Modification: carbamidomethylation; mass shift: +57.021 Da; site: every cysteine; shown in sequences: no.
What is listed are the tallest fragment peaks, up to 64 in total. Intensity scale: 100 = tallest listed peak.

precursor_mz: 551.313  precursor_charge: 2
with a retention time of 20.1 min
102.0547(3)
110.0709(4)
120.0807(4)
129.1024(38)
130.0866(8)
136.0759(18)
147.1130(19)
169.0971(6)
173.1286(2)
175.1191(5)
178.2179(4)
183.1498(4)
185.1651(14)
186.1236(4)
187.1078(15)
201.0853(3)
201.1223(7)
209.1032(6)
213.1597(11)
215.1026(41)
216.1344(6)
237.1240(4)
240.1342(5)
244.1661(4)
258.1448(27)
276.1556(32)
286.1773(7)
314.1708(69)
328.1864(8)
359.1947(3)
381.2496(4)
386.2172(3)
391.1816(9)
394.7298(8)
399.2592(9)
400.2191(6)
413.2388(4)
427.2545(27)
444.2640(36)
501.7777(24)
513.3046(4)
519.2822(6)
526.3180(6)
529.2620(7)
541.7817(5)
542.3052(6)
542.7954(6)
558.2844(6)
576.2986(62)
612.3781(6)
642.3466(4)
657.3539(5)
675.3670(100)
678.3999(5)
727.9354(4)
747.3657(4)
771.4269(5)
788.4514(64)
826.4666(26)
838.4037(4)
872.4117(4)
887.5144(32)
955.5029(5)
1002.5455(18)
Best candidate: VDVIVGKDEK
Estimated confidence: 0.99
Modifications: none; Molecular formula: C48H84N12O17; Calculated monoisotopic mass: 1100.6077 Da; Intensity explained: 84%; Bonds covered: 9 of 9; Precursor neutral mass: 1100.611 Da; Termini: one end was not made by the enzyme; Order taken from the database: none
Fragment assignments: y(1) +K (147.1130) | y(2) +E (276.1556) | y(3) +D (391.1816) | y(4) +K (519.2822) | y(5) +G (576.2986) | y(6) +V (675.3670) | y(7) +I (788.4514) | y(7)^2 (394.7298) | y(8) +V (887.5144) | y(8)^2 (444.2640) | y(9) +D (1002.5455) | y(9)^2 (501.7777) | b(2) +VD (215.1026) | b(3) +V (314.1708) | b(4) +I (427.2545) | b(5) +V (526.3180) | b(8) +GKD (826.4666) | b(9) +E (955.5029) | y(1)-18 (129.1024) | y(1)-17 (130.0866) | y(2)-18 (258.1448) | y(5)-18 (558.2844) | y(6)-18 (657.3539) | y(7)-17 (771.4269) | y(7)-17^2 (386.2172) | a(2) (187.1078) | a(3) (286.1773) | a(4) (399.2592) | precursor-18^2 (542.3052) | precursor-17^2 (542.7954) | int(VI-28) (185.1651) | int(GK) (186.1236) | int(VI) (213.1597) | int(DVI) (328.1864) | int(VGKD) (400.2191) | imm(E) (102.0547)

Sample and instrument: Recorded for this sample: run type: standard; material: synthetic tryptic peptide pool. Which instrument and fragmentation? Orbitrap Fusion ETD and HCD. Sample: chemically synthesised peptides.